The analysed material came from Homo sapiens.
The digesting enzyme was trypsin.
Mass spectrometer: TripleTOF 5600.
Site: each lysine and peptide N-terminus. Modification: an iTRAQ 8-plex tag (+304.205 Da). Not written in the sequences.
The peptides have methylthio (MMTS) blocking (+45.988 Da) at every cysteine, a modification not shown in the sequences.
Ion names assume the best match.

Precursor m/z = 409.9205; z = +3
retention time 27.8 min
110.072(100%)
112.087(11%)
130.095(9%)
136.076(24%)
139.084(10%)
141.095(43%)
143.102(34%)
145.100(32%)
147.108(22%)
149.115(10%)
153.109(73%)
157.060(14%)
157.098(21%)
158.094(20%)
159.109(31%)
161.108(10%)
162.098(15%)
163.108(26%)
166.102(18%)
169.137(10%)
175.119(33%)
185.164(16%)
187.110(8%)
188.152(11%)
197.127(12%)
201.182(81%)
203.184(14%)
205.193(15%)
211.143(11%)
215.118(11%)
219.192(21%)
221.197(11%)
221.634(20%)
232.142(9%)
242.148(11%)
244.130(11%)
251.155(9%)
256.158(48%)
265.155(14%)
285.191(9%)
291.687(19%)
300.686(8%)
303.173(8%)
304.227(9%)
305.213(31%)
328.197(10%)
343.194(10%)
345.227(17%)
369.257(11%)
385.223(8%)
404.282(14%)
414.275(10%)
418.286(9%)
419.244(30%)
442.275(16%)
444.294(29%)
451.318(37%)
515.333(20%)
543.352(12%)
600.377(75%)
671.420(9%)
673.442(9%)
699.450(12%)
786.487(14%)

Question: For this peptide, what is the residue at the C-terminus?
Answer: It is arginine (R).

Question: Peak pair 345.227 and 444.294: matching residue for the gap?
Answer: The step is 99.067; valine (V) has residue mass 99.068 and matches it.

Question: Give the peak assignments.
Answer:
  175.119 y(1) +R
  232.142 y(2) +G
  345.227 y(3) +I
  444.294 y(4) +V
  543.352 y(5) +V
  600.377 y(6) +G
  699.450 y(7) +V
  786.487 y(8) +S
  442.275 b(1) +H
  265.155 b(2)^2 +S
  343.194 b(4)^2 +VG
  158.094 y(1)-17
  215.118 y(2)-17
  328.197 y(3)-17
  414.275 a(1)
  244.130 internal SVG
  110.072 imm. H
  112.087 imm. R-17
  305.213 intact tag

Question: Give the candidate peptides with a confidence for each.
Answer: HSVGVVIGR [near certain]